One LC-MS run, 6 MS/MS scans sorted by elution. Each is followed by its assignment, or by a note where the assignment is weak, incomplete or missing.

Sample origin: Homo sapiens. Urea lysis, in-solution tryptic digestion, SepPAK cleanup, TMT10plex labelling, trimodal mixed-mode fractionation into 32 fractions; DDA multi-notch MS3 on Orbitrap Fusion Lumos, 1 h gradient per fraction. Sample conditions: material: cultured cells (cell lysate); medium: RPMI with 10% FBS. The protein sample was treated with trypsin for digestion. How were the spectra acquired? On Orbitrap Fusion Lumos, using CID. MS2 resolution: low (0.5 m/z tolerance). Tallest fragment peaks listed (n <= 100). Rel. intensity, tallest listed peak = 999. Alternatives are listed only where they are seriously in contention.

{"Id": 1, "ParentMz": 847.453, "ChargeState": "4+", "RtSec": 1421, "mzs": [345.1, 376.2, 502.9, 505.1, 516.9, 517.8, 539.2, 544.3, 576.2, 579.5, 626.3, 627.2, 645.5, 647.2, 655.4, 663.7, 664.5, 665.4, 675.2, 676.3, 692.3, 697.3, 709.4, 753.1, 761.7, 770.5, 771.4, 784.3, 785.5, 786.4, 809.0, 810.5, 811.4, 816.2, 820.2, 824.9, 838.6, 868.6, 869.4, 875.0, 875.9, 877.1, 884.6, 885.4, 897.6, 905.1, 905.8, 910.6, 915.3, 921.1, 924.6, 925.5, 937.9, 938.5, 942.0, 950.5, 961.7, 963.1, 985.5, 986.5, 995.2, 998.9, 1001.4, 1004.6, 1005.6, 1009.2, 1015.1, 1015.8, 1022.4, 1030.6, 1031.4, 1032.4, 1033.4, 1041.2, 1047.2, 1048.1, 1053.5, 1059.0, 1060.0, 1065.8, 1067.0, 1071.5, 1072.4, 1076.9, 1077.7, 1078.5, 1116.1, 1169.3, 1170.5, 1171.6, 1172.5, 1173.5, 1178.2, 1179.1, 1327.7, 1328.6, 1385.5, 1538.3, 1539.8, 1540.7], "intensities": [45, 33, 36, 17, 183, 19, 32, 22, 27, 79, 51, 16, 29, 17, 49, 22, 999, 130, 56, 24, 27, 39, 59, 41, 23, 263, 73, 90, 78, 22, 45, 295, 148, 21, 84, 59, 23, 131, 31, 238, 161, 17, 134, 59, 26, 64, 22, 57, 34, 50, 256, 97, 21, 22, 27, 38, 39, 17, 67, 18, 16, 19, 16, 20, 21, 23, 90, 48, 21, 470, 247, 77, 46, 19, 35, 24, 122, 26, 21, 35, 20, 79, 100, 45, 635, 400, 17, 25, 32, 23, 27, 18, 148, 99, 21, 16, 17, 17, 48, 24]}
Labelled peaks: none made
Best match: no peptide assigned

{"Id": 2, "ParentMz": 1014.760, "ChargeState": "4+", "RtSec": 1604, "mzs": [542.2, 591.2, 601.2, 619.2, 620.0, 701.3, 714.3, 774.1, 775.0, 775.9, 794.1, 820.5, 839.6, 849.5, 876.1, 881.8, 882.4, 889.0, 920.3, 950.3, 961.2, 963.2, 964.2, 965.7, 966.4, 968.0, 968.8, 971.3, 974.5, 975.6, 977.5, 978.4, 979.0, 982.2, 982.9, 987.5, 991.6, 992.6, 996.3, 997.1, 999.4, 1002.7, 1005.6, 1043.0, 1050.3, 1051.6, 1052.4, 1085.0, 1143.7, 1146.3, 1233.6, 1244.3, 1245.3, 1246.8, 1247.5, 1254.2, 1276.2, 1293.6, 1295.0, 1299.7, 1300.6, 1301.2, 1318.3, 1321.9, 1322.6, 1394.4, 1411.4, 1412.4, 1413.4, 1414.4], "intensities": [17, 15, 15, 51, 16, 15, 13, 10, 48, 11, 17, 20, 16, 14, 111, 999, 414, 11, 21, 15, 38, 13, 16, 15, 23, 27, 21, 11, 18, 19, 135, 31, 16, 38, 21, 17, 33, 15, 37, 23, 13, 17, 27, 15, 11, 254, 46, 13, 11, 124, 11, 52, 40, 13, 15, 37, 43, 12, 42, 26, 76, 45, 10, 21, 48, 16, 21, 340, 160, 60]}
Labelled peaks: {"881.8": "y21³⁺", "1412.4": "b11", "1051.6": "y18²⁺", "1413.4": "b11 13C", "977.5": "b14²⁺", "1146.3": "y28³⁺", "876.1": "y21-H2O³⁺ or y21-NH3³⁺", "619.2": "b4", "775.0": "y12²⁺", "1254.2": "b20²⁺", "991.6": "y6", "620.0": "b4 13C", "992.6": "y6 13C"}
Best match: (+229.16)-SSSQPSSC(+57.02)C(+57.02)SDPSK(+229.16)PGGNVEGATQSLAEQMRK(+229.16) via the M+1 peak (prob. 98%)

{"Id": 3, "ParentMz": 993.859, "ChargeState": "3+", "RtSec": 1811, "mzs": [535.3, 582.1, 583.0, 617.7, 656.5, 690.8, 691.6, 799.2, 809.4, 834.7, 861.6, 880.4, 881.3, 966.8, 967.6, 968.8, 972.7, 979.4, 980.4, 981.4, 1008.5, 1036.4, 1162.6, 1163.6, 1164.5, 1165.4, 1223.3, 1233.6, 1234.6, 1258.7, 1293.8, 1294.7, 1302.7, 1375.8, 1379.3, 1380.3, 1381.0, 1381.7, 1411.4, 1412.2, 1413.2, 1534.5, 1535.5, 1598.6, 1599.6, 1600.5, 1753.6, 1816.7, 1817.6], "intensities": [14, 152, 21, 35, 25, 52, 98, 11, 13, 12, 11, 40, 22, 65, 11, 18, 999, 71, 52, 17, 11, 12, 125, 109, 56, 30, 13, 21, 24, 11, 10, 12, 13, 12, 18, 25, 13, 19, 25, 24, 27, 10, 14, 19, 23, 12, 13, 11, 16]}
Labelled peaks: {"582.1": "y6²⁺", "1162.6": "y6", "1163.6": "y6 13C", "691.6": "b11²⁺", "979.4": "b7", "980.4": "b7 13C", "690.8": "y8²⁺", "880.4": "b6", "656.5": "b10²⁺", "1599.6": "b13 13C", "881.3": "b6 13C", "1233.6": "y7", "1598.6": "b13", "1036.4": "b8"}
Best match: (+229.16)-YAAC(+57.02)NAVGQM(+15.99)ATDFAPGFQK(+229.16)K(+229.16) via the M+1 peak (prob. 90%)

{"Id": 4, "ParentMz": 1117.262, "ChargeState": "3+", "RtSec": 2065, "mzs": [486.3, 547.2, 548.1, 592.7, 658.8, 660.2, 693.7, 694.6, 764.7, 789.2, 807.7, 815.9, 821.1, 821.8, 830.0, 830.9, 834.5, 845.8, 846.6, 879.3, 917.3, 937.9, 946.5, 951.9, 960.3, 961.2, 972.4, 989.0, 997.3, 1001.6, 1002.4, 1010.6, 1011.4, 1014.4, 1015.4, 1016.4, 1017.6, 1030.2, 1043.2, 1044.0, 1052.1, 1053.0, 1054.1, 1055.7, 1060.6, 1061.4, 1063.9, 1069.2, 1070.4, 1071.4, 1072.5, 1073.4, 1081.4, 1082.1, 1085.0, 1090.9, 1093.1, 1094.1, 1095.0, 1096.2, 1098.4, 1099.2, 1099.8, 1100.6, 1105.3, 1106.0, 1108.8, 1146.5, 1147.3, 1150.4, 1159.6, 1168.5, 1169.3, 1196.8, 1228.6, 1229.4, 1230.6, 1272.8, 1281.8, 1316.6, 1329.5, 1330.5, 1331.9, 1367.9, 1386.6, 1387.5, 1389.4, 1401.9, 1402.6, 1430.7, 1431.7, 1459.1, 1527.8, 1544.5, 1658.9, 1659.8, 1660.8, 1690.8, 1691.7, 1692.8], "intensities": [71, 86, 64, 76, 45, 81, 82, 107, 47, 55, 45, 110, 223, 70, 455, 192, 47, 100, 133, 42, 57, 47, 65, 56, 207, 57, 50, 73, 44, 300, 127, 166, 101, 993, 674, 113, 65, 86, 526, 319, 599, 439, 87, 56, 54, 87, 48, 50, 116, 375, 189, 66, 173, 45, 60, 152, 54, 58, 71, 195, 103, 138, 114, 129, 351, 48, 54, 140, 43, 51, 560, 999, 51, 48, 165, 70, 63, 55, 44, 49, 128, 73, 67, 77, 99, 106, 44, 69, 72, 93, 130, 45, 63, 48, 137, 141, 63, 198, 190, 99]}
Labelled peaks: {"1168.5": "b19²⁺", "1014.4": "y7", "1015.4": "y7 13C", "1159.6": "b19-H2O²⁺", "830.0": "b13²⁺", "960.3": "b15²⁺", "1690.8": "y13", "1691.7": "y13 13C", "1228.6": "y9", "1329.5": "y10", "1070.4": "b7", "694.6": "b10²⁺", "1387.5": "b10", "1098.4": "y8-NH3", "845.8": "y13²⁺", "1430.7": "y11", "1061.4": "b17²⁺", "547.2": "y3", "660.2": "y4", "1330.5": "y10 13C", "486.3": "b6²⁺", "1229.4": "y9 13C", "917.3": "y6", "789.2": "y5", "1316.6": "b9", "834.5": "b5", "658.8": "b9²⁺", "1459.1": "b24²⁺"}
Best match: (+229.16)-IVQTYHVN(+0.98)MAGTNPYTTITPQEINGK(+229.16) (prob. 30%); or (+229.16)-IVQTYHVNMAGTN(+0.98)PYTTITPQEINGK(+229.16) (prob. 25%); or (+229.16)-IVQTYHVNMAGTNPYTTITPQEINGK(+229.16) via the M+1 peak (prob. 10%); or (+229.16)-IVQTYHVNMAGTNPYTTITPQ(+0.98)EINGK(+229.16) (prob. 5%)

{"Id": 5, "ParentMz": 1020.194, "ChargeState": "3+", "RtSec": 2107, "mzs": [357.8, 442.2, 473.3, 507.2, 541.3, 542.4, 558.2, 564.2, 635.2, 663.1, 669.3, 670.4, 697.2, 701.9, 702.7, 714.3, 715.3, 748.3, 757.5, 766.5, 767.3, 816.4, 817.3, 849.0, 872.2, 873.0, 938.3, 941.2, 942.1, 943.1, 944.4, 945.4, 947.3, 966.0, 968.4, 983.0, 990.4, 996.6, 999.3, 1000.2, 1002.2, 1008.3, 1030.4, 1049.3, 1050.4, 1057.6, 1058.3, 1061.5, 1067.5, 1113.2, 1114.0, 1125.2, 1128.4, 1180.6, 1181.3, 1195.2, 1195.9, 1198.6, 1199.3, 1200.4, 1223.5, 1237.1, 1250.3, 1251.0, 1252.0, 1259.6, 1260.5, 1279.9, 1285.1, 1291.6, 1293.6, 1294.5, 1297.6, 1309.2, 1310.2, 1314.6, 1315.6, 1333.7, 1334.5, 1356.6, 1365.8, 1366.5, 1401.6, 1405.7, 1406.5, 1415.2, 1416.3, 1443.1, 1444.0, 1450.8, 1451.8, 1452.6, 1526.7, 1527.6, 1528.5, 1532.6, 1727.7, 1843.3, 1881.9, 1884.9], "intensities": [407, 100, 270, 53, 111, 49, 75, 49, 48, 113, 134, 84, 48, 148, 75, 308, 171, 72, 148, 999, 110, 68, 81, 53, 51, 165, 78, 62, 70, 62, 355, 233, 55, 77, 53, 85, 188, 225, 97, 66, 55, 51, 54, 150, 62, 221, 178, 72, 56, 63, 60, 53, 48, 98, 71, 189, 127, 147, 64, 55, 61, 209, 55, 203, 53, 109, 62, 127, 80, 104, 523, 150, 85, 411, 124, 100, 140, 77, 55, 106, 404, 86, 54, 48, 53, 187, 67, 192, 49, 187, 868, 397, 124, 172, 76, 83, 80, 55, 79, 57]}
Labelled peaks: {"766.5": "y13²⁺", "1309.2": "y23²⁺", "357.8": "y6²⁺", "1365.8": "y24²⁺", "944.4": "b6", "714.3": "y6", "945.4": "b6 13C", "1443.1": "b24²⁺", "1058.3": "y19²⁺", "715.3": "y6 13C", "873.0": "y15²⁺", "1198.6": "b9-NH3", "669.3": "b4", "1195.9": "y21²⁺", "1526.7": "b12", "541.3": "b3", "1259.6": "y22²⁺", "1356.6": "y24-H2O²⁺", "1314.6": "b10", "442.2": "b2", "1532.6": "y13", "966.0": "y17²⁺", "816.4": "b5", "542.4": "b3 13C"}
Best match: (+229.16)-VIVQFQPSSVPDEWGTTQ(+0.98)DGQTRPR (prob. 45%); or (+229.16)-VIVQFQPSSVPDEWGTTQDGQTRPR via the M+1 peak (prob. 25%); or (+229.16)-VIVQFQPSSVPDEWGTTQDGQ(+0.98)TRPR (prob. 10%); or (+229.16)-VIVQ(+0.98)FQPSSVPDEWGTTQDGQTRPR (prob. 5%)

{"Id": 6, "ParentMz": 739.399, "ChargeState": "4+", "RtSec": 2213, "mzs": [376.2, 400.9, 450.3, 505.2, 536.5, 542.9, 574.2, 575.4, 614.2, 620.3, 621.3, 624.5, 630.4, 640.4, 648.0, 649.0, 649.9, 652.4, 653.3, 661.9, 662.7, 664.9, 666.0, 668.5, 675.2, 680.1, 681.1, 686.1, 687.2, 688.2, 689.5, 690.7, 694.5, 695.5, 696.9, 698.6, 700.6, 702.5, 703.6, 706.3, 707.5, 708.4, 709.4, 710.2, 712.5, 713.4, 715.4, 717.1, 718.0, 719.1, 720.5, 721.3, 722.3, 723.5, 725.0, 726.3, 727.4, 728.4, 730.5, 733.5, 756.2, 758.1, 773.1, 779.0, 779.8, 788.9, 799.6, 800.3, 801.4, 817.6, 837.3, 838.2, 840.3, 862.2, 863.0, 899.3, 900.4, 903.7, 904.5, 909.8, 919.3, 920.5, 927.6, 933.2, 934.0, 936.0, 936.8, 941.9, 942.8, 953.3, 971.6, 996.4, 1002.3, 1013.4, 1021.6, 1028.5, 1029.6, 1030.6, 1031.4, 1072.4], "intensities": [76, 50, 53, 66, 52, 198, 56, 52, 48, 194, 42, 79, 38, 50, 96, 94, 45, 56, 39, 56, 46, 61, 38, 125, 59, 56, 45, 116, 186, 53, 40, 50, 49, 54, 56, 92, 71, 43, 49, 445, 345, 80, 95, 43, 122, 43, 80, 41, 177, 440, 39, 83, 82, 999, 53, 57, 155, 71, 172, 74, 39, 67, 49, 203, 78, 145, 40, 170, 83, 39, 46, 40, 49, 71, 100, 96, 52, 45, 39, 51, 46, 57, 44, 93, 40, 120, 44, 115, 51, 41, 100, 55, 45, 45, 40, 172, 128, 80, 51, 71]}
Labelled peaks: {"706.3": "b15³⁺", "719.1": "y13³⁺", "542.9": "b9²⁺", "620.3": "y3", "687.2": "b5", "1028.5": "y12²⁺", "800.3": "b6", "936.0": "y10²⁺", "686.1": "y12³⁺", "941.9": "b13²⁺", "971.6": "y11²⁺", "899.3": "b7", "801.4": "b6 13C", "715.4": "y7²⁺", "376.2": "y1", "1072.4": "y6", "505.2": "y2", "574.2": "b4", "688.2": "b5 13C", "900.4": "b7 13C", "621.3": "y3 13C"}
Best match: (+229.16)-TDGALLVNAM(+15.99)FFK(+229.16)PHW(+31.99)DEK(+229.16) (prob. 90%)